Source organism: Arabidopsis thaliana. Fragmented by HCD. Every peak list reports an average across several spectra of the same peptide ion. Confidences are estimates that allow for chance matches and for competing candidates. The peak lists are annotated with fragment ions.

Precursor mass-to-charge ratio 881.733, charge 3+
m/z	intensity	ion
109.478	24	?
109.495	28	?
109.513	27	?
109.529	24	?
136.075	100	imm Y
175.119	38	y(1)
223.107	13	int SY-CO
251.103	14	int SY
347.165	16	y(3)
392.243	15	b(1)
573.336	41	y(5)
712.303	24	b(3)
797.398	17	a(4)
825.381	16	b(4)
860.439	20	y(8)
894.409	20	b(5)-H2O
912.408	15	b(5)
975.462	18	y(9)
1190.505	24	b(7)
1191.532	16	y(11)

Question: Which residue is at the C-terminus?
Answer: Arginine [R].

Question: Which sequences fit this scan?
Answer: [iTRAQ8plex]-SC[Carbamidomethyl]C[Carbamidomethyl]LSYDYVTDDATDLLGDR (confidence 99%)